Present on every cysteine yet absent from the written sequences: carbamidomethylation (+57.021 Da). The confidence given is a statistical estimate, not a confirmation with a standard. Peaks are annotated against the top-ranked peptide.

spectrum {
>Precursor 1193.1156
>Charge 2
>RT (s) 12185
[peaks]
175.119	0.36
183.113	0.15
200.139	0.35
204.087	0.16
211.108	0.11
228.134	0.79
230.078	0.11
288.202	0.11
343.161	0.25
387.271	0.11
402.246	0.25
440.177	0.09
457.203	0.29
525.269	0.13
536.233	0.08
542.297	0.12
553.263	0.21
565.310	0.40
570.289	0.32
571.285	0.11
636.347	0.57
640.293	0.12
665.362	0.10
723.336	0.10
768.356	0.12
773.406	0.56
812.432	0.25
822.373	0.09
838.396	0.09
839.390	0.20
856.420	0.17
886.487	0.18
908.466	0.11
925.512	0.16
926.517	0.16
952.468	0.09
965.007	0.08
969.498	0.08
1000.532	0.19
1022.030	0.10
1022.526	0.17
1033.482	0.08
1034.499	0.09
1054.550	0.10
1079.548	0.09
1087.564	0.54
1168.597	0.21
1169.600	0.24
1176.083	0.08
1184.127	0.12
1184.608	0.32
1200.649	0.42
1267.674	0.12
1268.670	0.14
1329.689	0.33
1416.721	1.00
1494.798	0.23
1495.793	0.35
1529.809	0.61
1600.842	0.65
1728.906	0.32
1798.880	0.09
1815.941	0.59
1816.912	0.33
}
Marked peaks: {"y1+": 175.119, "a2+": 200.139, "b2-NH3+": 211.108, "b2+": 228.134, "internal-DN": 230.078, "y2+": 288.202, "b3+": 343.161, "y3+": 402.246, "b4-NH3+": 440.177, "b4+": 457.203, "a5+": 542.297, "b5-NH3+": 553.263, "y4+": 565.310, "b5+": 570.289, "y5+": 636.347, "b6-NH3+": 640.293, "b7-NH3+": 768.356, "y6+": 773.406, "b8-NH3+": 839.390, "b8+": 856.420, "y7+": 886.487, "y16++": 908.466, "b9-NH3+": 952.468, "y17++": 965.007, "b9+": 969.498, "y8+": 1000.532, "y18++": 1022.030, "y18++ isotope": 1022.526, "y19++": 1079.548, "y9+": 1087.564, "parent-NH3++": 1184.608, "y10+": 1200.649, "y11+": 1329.689, "y12+": 1416.721, "y13+": 1529.809, "y14+": 1600.842, "y15+": 1728.906, "y16+": 1815.941}
Best match: NLDNLSQALSELSNLHAYNLR
Posterior probability: 99%
Close rivals: nothing close
Modifications: none | Mass error: +3.4 ppm | Bonds covered: 19 of 20

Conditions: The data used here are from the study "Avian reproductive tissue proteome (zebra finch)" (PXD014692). The sample was taken from Taeniopygia guttata. Gonads dounced in RIPA buffer, 150 µg protein run on NuPAGE gel, 4 molecular-weight fractions per sample, in-gel trypsin digestion, StageTip desalting; EASY-nLC 1200 C18 215-min gradient, Q Exactive HF Top20 DDA, MaxQuant LFQ. Digested with trypsin. Peptide fragmentation: HCD.